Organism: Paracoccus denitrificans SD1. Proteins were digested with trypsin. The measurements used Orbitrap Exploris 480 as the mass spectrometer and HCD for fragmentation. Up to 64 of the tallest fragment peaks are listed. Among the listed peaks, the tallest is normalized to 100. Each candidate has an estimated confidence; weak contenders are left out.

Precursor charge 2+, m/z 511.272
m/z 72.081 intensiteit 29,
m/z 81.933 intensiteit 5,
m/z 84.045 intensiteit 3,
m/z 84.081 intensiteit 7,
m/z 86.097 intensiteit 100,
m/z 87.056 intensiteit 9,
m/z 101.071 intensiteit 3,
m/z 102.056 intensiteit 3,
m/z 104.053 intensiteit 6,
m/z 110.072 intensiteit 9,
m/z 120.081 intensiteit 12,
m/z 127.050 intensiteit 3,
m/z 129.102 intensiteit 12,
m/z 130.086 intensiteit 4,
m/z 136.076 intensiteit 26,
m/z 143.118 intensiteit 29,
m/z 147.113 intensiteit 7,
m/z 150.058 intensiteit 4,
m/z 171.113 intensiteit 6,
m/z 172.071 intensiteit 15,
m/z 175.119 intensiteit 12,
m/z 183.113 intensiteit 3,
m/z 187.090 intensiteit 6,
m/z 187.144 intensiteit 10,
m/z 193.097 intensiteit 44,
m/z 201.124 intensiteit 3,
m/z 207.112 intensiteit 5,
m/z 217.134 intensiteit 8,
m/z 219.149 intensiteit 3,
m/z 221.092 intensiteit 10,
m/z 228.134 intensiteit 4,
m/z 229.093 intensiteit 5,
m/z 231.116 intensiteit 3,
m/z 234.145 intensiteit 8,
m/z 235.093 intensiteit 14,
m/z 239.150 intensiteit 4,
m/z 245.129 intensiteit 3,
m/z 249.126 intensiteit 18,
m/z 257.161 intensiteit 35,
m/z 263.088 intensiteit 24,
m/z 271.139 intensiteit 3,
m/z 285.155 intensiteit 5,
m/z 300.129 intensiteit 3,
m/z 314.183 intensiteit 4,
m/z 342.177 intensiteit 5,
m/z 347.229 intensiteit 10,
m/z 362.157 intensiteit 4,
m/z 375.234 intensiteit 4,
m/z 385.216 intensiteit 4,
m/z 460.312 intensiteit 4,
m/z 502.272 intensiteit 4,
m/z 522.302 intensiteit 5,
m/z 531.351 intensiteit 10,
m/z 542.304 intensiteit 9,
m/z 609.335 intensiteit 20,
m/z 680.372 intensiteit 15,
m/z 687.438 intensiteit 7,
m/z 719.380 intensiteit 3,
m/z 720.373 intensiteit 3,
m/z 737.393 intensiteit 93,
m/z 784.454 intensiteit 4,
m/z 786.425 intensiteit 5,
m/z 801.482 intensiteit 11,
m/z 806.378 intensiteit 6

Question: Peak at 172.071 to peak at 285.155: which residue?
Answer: A difference of 113.084 is observed; it matches leucine or isoleucine (L/I), residue mass 113.084.

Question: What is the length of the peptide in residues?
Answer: Residues: 11.

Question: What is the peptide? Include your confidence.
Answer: GGGIGASFTVR
Certainty: high, 99%
Also possible: n/a

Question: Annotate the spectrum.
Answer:
  72.081 imm. V
  86.097 imm. L/I
  87.056 a2
  120.081 imm. F
  143.118 internal GI-CO
  171.113 internal GI
  172.071 b3
  175.119 y1
  183.113 internal TV-H2O
  201.124 internal TV
  228.134 internal GGI
  257.161 y2-NH3
  285.155 b4
  314.183 a5
  342.177 b5
  375.234 y3
  502.272 prec-H2O²⁺
  522.302 y4
  609.335 y5
  680.372 y6
  719.380 y7-H2O
  720.373 y7-NH3
  737.393 y7

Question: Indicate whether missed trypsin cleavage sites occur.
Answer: No.

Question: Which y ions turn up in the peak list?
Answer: y1, y3, y4, y5, y6 and y7.